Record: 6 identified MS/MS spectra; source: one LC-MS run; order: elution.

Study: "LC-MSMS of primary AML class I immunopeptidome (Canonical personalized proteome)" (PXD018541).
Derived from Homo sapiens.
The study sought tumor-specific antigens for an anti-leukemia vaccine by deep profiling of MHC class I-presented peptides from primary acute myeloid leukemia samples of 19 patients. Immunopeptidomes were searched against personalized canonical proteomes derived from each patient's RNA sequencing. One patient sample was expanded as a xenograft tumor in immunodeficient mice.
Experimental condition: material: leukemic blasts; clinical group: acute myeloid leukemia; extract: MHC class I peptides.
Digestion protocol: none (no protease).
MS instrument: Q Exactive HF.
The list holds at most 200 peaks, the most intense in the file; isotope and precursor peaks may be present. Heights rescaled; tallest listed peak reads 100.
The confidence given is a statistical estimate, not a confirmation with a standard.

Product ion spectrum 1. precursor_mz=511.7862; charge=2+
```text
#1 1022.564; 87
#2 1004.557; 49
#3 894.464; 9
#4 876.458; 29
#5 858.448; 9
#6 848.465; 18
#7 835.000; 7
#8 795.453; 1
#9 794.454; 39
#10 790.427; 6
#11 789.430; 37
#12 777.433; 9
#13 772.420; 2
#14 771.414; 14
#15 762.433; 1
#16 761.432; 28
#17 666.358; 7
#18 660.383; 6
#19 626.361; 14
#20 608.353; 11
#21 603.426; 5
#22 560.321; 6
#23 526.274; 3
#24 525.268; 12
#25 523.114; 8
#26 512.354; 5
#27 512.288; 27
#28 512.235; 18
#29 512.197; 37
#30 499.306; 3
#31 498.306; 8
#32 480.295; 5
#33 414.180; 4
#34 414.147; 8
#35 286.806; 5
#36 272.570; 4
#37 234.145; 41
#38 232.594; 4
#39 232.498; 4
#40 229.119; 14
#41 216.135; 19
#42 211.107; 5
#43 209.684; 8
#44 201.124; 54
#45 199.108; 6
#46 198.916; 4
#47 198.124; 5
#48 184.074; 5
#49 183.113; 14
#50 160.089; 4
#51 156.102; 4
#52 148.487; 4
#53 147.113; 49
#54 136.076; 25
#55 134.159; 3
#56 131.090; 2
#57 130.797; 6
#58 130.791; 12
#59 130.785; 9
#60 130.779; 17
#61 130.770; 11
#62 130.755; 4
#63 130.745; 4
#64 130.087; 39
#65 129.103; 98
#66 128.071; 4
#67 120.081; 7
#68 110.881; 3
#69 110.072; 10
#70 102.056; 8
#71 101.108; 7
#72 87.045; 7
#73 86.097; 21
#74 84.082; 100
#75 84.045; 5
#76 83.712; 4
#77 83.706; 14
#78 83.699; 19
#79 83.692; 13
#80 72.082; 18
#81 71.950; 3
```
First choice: EVLRAGYSK
Chance of being right: 0.99
Mods: none
Matched intensity: 67%
Bond coverage: 5 of 8
Ion assignments: K-17 immonium (84.08) | y1-18 (129.10) | parent (1022.56) | a2 (201.12) | y1 (147.11) | y2 (234.15) | y1-17 (130.09) | y7 (794.45) | b7 (789.43) | b8 (876.46) | a7 (761.43) | Y immonium (136.08) | L/I immonium (86.10) | y2-18 (216.14) | V immonium (72.08) | a8 (848.47) | b6 (626.36) | b7-18 (771.41) | b2 (229.12) | y5 (525.27) | b6-18 (608.35) | b8-18 (858.45) | y7-17 (777.43) | a1 (102.06) | b4 (498.31) | K immonium (101.11) | b7 M+1 (790.43) | b4-18 (480.30) | E-18 immonium (84.05) | b2-18 (211.11) | y5 M+1 (526.27) | b4 M+1 (499.31) | b7-18 M+1 (772.42) | y7 M+1 (795.45) | a7 M+1 (762.43)

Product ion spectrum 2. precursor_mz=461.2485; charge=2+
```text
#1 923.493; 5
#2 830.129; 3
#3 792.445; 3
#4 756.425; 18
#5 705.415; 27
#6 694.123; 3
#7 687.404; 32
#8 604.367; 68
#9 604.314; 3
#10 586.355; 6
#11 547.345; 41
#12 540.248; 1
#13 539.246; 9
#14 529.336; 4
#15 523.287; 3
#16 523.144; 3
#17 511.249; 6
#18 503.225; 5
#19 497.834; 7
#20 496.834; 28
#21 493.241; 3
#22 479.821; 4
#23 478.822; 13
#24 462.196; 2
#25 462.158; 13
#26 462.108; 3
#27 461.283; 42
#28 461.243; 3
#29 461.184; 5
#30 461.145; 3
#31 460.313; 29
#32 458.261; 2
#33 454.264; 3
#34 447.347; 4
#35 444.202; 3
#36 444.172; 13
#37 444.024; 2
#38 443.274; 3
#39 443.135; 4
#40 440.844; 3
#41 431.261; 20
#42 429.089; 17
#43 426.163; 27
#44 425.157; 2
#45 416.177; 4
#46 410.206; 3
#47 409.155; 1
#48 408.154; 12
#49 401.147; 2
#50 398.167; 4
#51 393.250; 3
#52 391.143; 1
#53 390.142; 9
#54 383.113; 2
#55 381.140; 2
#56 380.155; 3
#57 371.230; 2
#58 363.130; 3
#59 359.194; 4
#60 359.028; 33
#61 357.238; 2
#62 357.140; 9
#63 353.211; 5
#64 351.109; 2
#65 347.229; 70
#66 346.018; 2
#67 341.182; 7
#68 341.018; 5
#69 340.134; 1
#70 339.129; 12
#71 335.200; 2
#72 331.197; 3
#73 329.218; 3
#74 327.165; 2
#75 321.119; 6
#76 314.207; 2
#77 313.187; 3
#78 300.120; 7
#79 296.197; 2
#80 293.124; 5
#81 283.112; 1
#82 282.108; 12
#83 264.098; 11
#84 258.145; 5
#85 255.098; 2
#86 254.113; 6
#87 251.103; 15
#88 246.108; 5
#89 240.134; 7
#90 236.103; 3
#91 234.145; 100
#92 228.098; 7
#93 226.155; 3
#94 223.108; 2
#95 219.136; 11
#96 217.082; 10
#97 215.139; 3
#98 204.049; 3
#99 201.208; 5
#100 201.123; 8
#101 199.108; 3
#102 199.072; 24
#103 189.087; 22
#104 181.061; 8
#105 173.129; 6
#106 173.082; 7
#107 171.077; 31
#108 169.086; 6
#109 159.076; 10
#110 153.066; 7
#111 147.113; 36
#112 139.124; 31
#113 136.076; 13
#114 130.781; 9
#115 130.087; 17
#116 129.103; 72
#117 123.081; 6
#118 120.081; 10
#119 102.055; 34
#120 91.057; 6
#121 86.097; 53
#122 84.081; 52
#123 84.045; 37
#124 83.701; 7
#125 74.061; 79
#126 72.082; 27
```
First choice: ESTGSILSK
Chance of being right: 0.99
Mods: none
Matched intensity: 56%
Bond coverage: 7 of 8
Ion assignments: y2 (234.15) | T immonium (74.06) | y1-18 (129.10) | y3 (347.23) | y6 (604.37) | L/I immonium (86.10) | K-17 immonium (84.08) | y5 (547.35) | E-18 immonium (84.05) | y1 (147.11) | a1 (102.06) | y7-18 (687.40) | y7 (705.42) | b2-18 (199.07) | a2 (189.09) | y1-17 (130.09) | b5-18 (444.17) | internal TG (159.08) | b2 (217.08) | b4-18 (357.14) | internal SI (201.12) | internal STG-18 (228.10) | internal GSI-18 (240.13) | b3-18 (300.12) | internal SI-28 (173.13) | y6-18 (586.36) | internal STG (246.11) | y7(2+) (353.21) | internal GSI (258.15) | y5-18 (529.34) | internal TGSI (359.19) | y8 (792.45) | y3-18 (329.22) | internal GSIL (371.23) | internal SIL (314.21) | internal SIL-18 (296.20)

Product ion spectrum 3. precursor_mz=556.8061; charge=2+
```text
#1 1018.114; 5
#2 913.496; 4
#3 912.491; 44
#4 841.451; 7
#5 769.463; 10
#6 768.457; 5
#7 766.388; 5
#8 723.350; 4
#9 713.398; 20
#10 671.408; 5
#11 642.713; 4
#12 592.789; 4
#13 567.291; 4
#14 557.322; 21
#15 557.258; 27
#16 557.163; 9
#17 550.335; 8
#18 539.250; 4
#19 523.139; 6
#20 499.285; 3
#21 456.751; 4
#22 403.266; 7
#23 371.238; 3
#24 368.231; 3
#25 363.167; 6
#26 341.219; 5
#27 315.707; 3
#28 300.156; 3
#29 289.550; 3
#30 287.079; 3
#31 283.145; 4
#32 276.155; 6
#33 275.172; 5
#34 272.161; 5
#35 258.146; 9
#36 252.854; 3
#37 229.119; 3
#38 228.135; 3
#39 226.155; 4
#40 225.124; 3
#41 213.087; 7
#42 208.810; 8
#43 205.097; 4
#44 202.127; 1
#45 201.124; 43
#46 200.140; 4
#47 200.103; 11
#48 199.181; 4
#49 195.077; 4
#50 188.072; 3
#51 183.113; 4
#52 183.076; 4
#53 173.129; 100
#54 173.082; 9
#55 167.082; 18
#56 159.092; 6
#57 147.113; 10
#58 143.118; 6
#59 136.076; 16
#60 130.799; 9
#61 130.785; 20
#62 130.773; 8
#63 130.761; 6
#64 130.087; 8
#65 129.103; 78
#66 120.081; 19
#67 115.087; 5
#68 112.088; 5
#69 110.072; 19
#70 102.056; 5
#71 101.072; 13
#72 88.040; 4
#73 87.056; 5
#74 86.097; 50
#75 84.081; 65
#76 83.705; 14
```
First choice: TVAQYFKQK
Chance of being right: 0.99
Mods: none
Matched intensity: 54%
Bond coverage: 7 of 8
Ion assignments: a2 (173.13) | y1-18 (129.10) | K-17 immonium (84.08) | y7 (912.49) | b2 (201.12) | y5 (713.40) | F immonium (120.08) | Y immonium (136.08) | Q immonium (101.07) | y1 (147.11) | y2-17 (258.15) | y4 (550.34) | y1-17 (130.09) | y3 (403.27) | y6 (841.45) | internal AQY (363.17) | y2 (275.17) | b3 (272.16) | internal QYFK (567.29) | y7(2+) (456.75) | b2-18 (183.11) | y7 M+1 (913.50) | b2 M+1 (202.13)

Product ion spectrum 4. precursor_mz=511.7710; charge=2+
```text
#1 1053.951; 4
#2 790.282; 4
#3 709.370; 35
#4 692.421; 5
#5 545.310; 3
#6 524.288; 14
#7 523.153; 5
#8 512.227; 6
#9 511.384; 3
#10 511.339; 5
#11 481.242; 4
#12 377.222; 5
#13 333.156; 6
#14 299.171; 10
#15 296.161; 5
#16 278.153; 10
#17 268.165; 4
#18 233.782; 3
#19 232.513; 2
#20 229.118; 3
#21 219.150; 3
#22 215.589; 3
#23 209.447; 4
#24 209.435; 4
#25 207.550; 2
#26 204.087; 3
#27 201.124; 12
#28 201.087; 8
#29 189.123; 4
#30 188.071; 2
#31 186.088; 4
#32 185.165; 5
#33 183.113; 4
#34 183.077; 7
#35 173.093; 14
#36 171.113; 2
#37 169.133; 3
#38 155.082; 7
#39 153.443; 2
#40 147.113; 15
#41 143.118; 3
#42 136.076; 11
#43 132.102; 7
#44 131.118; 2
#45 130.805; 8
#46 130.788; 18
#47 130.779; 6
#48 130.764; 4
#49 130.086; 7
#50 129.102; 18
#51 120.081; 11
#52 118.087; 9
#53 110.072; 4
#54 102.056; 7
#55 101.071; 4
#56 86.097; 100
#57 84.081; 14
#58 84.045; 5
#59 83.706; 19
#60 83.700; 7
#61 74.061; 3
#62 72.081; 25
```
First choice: EALGQFVMK
Chance of being right: 0.99
Mods: none
Matched intensity: 62%
Bond coverage: 6 of 8
Ion assignments: L/I immonium (86.10) | y6 (709.37) | V immonium (72.08) | y1-18 (129.10) | y1 (147.11) | y4 (524.29) | a2 (173.09) | K-17 immonium (84.08) | F immonium (120.08) | y2 (278.15) | internal LGQ (299.17) | b2 (201.09) | b2-18 (183.08) | y1-17 (130.09) | a1 (102.06) | internal GQF (333.16) | y3 (377.22) | E-18 immonium (84.05) | b3-18 (296.16) | internal GQ (186.09) | Q immonium (101.07) | b5-18 (481.24) | internal LG-28 (143.12) | internal LG (171.11)

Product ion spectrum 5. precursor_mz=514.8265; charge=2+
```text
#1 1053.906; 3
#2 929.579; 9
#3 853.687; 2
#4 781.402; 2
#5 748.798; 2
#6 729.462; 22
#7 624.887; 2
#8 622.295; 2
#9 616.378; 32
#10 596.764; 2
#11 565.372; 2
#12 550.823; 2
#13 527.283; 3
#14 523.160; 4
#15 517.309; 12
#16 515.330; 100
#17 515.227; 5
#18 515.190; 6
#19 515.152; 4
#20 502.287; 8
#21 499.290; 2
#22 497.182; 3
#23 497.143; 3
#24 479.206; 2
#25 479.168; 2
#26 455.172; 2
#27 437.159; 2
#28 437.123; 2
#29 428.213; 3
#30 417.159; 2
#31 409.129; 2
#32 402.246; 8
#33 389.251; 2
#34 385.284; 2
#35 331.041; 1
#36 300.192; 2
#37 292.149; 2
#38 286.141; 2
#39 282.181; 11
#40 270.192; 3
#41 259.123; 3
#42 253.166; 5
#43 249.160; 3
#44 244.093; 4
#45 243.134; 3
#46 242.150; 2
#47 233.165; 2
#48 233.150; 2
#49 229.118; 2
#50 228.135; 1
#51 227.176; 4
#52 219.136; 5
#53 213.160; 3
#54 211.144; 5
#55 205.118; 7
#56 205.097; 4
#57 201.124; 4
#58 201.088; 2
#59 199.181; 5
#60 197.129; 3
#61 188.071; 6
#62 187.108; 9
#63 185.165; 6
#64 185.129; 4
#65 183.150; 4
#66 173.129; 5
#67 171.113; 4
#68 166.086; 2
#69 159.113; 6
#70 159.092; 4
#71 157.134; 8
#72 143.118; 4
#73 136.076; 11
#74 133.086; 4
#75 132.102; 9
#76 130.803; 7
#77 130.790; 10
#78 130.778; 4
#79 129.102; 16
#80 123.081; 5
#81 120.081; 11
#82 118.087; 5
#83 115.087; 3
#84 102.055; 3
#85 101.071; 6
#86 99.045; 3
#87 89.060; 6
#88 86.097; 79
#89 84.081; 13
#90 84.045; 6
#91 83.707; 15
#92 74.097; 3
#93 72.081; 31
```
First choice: VSLLVQRTI
Chance of being right: 0.99
Mods: none
Matched intensity: 40%
Bond coverage: 8 of 8
Ion assignments: L/I immonium (86.10) | y5 (616.38) | V immonium (72.08) | y6 (729.46) | y4 (517.31) | b3-18 (282.18) | y8 (929.58) | y1 (132.10) | b2 (187.11) | a2 (159.11) | Q-17 immonium (84.05) | Q immonium (101.07) | internal LV-28 (185.17) | internal LL-28 (199.18) | internal SL-28 (173.13) | internal SL (201.12) | internal LL (227.18) | internal LV (213.16) | b3 (300.19) | y3 (389.25) | y2 (233.15) | internal VQ (228.14)

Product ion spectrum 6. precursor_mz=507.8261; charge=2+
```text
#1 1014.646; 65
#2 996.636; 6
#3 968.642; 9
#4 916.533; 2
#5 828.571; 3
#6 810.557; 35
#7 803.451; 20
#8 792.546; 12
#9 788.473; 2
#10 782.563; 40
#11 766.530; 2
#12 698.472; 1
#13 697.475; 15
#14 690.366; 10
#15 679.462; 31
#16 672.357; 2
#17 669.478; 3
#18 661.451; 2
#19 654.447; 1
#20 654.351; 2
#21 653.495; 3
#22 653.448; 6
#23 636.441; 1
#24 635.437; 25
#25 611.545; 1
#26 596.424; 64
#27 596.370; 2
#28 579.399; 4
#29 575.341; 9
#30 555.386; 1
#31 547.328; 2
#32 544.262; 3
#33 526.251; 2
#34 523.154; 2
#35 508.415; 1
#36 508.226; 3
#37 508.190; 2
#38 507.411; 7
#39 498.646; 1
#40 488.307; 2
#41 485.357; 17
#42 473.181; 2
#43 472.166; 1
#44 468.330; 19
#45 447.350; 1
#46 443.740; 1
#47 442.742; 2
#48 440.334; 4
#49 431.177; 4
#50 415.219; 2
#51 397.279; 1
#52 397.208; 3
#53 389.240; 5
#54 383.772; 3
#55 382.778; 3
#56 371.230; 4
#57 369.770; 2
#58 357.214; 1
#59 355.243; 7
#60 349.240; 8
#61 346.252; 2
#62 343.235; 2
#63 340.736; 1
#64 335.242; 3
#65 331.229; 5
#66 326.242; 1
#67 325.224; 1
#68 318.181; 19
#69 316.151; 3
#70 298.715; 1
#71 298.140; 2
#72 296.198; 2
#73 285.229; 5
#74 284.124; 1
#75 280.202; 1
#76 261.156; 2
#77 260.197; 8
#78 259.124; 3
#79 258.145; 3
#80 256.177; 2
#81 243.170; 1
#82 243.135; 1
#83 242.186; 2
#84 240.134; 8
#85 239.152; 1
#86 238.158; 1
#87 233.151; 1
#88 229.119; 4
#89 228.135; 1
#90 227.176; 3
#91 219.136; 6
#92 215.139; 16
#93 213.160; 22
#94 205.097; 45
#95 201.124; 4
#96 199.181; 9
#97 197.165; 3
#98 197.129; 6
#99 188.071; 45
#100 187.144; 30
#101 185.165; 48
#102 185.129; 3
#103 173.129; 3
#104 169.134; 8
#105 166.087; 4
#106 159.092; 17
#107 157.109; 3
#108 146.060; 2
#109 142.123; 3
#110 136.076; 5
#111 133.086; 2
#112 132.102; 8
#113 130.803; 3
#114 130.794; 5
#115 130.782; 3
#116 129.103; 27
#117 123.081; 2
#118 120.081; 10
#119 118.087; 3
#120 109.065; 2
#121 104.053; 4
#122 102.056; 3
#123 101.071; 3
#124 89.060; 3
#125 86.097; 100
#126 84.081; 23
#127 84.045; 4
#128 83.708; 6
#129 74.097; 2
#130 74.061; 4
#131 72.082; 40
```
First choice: RVVLKTLW
Chance of being right: 0.99
Mods: none
Matched intensity: 50%
Bond coverage: 6 of 7
Ion assignments: L/I immonium (86.10) | parent (1014.65) | b5 (596.42) | y1 (205.10) | V immonium (72.08) | a7 (782.56) | b7 (810.56) | b6-18 (679.46) | K-17 immonium (84.08) | y2 (318.18) | b4 (468.33) | W immonium (159.09) | b6 (697.48) | b7-18 (792.55) | b6(2+) (349.24) | b3 (355.24) | T immonium (74.06) | a4 (440.33) | b5-17 (579.40) | a6 (669.48) | y4 (547.33) | internal LKT (343.24) | b2 (256.18) | b5(2+) (298.72) | internal LKT-18 (325.22) | b2-17 (239.15) | b6 M+1 (698.47)
Probable second peptide in the scan: VLLDSVEKL, 2+, precursor 508.31. Ions: y1 (132.10) | b2 (213.16) | y2 (260.20) | b3 (326.24) | y3 (389.24) | y4 (488.31) | y5 (575.34) | y6 (690.37) | y7 (803.45) | y8 (916.53)